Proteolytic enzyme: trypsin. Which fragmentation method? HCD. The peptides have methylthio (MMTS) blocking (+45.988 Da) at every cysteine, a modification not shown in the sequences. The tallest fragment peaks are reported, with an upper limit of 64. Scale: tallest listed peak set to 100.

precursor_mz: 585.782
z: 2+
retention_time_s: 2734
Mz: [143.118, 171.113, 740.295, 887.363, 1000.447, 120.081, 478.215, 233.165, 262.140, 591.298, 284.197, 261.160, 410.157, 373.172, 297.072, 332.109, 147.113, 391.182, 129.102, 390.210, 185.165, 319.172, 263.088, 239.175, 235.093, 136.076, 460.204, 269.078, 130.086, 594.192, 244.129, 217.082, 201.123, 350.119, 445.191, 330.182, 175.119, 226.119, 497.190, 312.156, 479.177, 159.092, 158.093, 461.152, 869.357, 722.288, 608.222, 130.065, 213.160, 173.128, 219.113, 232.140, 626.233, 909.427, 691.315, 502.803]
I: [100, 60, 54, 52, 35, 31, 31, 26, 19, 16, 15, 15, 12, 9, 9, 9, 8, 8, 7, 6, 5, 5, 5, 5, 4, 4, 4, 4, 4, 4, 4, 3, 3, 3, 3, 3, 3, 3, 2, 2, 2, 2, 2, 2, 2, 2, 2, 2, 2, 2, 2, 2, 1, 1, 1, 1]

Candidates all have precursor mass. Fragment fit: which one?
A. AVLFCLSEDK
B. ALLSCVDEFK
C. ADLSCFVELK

A, sequence AVLFCLSEDK.

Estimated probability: 0.99
Peak annotations: 120.081 = immonium F, 129.102 = y1-H2O, 130.086 = y1-NH3, 143.118 = a2, 147.113 = y1, 171.113 = b2, 173.128 = int(LS-CO), 185.165 = int(VL-CO), 201.123 = int(LS), 213.160 = int(VL), 217.082 = int(SE), 233.165 = int(LF-CO), 235.093 = int(CL-CO), 244.129 = y2-H2O, 261.160 = int(LF), 262.140 = y2, 263.088 = int(CL), 269.078 = int(FC-CO), 284.197 = b3, 297.072 = int(FC), 332.109 = int(SED), 350.119 = int(CLS), 373.172 = y3-H2O, 391.182 = y3, 410.157 = int(LFC), 445.191 = int(LSED), 460.204 = y4-H2O, 478.215 = y4, 497.190 = int(FCLS), 591.298 = y5, 722.288 = y6-H2O, 740.295 = y6, 869.357 = y7-H2O, 887.363 = y7, 909.427 = b8, 1000.447 = y8